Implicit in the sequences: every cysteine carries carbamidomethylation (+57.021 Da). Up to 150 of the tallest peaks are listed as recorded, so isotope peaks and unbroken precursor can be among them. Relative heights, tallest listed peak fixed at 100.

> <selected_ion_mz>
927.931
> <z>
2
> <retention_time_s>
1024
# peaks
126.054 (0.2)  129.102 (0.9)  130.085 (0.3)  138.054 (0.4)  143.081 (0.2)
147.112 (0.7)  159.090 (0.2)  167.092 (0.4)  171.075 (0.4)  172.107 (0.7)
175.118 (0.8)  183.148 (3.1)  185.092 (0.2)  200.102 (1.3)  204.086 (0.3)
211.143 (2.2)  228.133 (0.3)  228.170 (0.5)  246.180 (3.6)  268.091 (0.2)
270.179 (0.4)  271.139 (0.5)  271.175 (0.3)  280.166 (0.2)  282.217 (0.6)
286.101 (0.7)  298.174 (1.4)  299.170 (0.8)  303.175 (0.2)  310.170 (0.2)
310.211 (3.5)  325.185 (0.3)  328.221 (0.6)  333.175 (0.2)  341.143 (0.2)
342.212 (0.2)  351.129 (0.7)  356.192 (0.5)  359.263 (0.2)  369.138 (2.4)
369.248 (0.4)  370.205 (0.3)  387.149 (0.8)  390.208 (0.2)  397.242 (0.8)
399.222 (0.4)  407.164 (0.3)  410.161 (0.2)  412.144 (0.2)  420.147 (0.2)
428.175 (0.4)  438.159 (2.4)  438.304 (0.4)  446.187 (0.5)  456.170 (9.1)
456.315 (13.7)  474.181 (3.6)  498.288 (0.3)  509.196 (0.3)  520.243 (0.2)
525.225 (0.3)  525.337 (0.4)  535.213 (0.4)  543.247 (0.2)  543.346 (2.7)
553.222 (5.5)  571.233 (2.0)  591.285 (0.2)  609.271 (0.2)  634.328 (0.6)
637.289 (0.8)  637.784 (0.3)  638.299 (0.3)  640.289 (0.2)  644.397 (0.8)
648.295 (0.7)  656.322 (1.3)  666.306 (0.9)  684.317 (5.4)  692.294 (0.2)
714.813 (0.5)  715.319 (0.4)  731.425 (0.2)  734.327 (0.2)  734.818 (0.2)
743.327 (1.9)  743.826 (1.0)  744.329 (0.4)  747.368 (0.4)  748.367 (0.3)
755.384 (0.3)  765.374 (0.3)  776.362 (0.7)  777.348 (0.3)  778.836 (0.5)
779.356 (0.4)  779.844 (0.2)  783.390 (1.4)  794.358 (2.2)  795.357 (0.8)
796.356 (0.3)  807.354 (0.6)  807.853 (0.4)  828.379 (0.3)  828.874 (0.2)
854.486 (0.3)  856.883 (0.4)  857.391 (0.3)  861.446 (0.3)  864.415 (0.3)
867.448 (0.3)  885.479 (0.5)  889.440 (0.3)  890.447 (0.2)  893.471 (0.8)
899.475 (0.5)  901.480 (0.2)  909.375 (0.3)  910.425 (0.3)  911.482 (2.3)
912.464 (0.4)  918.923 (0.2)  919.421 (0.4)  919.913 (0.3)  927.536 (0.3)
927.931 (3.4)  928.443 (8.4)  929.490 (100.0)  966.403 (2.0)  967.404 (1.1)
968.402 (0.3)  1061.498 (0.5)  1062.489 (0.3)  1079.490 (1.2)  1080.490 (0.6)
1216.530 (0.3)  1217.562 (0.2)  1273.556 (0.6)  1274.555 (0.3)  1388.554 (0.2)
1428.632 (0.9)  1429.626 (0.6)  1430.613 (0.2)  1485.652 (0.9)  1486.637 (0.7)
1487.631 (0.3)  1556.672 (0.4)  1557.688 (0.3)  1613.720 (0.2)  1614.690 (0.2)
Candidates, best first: none found
Observed mass: 1853.847 Da

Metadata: The sample derives from Arabidopsis thaliana. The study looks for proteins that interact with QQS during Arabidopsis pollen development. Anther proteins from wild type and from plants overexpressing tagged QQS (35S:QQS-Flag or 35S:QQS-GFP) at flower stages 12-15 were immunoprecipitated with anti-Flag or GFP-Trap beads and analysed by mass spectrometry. Experimental condition: material: anthers; time: flower stage 12-15; extract: immunoprecipitate. Proteins were subjected to digestion with trypsin. Mass spectrometer LTQ, fragmentation HCD.